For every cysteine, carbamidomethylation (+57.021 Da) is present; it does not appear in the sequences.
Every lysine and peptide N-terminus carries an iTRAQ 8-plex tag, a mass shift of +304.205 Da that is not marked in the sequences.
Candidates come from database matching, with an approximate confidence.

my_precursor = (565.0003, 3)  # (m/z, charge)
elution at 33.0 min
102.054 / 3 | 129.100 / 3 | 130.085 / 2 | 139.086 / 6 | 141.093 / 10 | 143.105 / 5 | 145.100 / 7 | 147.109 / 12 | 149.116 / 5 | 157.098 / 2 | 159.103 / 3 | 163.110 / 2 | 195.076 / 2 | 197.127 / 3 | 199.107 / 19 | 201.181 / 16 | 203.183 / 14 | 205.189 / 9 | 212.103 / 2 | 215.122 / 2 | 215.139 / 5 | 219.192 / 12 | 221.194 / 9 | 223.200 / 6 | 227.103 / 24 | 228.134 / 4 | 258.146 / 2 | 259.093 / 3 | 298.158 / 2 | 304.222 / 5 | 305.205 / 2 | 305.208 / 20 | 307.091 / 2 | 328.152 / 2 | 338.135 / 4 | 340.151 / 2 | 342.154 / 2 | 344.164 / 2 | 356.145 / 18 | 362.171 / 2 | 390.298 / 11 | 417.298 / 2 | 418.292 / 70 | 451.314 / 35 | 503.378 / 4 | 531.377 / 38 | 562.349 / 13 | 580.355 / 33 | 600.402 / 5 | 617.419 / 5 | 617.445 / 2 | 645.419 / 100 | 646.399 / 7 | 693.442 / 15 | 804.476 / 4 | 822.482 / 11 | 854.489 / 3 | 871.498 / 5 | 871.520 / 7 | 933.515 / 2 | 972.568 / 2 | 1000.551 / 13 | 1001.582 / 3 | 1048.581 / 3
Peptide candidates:
#1 ILNPEEIEK (99%)
Modified residues: only the fixed ones
Share of listed intensity explained: 71%
Backbone bonds with an ion: 7 of 8
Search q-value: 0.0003
Taxon: Mus musculus
Ions assigned: 451.31 y1+, 580.36 y2+, 693.44 y3+, 822.48 y4+, 1048.58 y6+, 418.29 b1+, 531.38 b2+, 645.42 b3+, 871.52 b5+, 1000.55 b6+, 562.35 y2-H2O+, 804.48 y4-H2O+, 933.52 y5-H2O+, 854.49 b5-NH3+, 390.30 a1+, 503.38 a2+, 617.42 a3+, 199.11 PE-CO internal, 212.10 NP internal, 227.10 PE internal, 228.13 LN internal, 259.09 EE internal, 356.15 PEE internal, 102.05 E immonium, 305.21 cleaved tag

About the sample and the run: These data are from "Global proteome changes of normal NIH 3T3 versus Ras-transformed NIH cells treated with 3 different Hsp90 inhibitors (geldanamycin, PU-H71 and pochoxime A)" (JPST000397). The biological source of the sample is Mus musculus. Conditions of this sample: material: cultured fibroblast cells; time: 24 h treatment; medium: DMEM with 10% fetal bovine serum; mixed in run: normal NIH-3T3 and Ras-transformed NIH-3T3 cells treated with vehicle (DMSO), geldanamycin, PU-H71 or pochoxime A. The protein sample was treated with trypsin for digestion. Measured on TripleTOF 5600.